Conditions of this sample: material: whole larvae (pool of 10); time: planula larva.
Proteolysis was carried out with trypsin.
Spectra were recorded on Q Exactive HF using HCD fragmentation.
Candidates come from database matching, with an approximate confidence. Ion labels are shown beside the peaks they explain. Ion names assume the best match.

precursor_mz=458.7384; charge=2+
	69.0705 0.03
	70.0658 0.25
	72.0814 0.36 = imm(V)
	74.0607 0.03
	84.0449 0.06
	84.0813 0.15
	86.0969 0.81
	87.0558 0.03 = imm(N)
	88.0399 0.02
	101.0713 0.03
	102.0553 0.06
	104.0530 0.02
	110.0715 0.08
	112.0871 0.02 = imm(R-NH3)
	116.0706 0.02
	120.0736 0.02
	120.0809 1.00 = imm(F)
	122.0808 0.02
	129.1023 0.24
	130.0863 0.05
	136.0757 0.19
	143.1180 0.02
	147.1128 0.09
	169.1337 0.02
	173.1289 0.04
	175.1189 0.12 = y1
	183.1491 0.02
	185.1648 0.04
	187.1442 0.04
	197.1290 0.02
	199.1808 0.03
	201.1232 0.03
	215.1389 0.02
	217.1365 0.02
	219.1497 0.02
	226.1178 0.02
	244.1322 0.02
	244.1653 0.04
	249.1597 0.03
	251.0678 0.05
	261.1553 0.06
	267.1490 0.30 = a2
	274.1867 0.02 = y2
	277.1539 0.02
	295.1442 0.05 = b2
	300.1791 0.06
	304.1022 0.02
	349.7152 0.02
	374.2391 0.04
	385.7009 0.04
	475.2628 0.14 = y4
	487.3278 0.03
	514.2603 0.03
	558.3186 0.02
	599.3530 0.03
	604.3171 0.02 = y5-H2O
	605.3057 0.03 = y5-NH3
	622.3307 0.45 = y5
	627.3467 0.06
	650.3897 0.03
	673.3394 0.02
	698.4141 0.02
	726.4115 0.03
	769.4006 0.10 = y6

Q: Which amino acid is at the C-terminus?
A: Arginine, R.

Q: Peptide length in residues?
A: The peptide has 7 residues.

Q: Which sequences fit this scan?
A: FFFSNVR
Est. probability: 0.99
Looks chimeric with: IDRELVYLLNK [z=3] - 147.11 [y1], 261.16 [y2], 374.24 [y3], 487.33 [y4], 514.26 [b4], 627.35 [b5], 650.39 [y5], 726.41 [b6]